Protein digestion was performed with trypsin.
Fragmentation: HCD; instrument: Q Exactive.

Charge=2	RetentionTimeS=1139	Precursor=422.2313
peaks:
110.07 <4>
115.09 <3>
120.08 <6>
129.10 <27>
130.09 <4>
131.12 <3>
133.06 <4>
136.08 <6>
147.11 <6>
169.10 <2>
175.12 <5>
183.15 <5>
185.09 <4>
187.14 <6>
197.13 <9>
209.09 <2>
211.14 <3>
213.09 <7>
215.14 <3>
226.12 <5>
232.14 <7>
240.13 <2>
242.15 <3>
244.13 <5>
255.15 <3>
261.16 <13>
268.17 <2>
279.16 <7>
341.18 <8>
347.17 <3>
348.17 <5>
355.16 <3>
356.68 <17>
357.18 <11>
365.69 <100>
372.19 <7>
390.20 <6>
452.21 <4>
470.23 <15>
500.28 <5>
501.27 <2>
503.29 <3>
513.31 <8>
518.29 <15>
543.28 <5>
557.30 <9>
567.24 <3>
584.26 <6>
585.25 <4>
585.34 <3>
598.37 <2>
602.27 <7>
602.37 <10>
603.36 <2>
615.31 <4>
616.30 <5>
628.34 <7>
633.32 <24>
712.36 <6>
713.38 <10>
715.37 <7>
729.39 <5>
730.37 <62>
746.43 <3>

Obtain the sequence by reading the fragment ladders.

A precursor at m/z 422.2313 with charge 2+ means a neutral mass of 842.448 Da.

The y ions, taken from the C-terminus, build up from water plus a proton (19.018):
y1 147.11: +128.09 = K
y2 261.16: +114.05 = N
y3 390.20: +129.04 = E
y4 518.29: +128.09 = K
y5 633.32: +115.03 = D
y6 730.37: +97.05 = P
From the last y ion to the whole peptide (MH+): 113.09 = L/I

matched_peptide = IPDKENK; calculated_mass = 842.450 Da. These steps cannot tell L from I.

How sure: 99%
Annotated peaks: 147.11 y1 | 261.16 y2 | 390.20 y3 | 518.29 y4 | 633.32 y5 | 730.37 y6 | 365.69 y6++ | 211.14 b2 | 129.10 y1-H2O | 130.09 y1-NH3 | 244.13 y2-NH3 | 372.19 y3-H2O | 500.28 y4-H2O | 615.31 y5-H2O | 616.30 y5-NH3 | 712.36 y6-H2O | 356.68 y6-H2O++ | 357.18 y6-NH3++ | 183.15 a2 | 185.09 int. PD-CO | 213.09 int. PD | 341.18 int. PDK | 470.23 int. PDKE | 584.26 int. PDKEN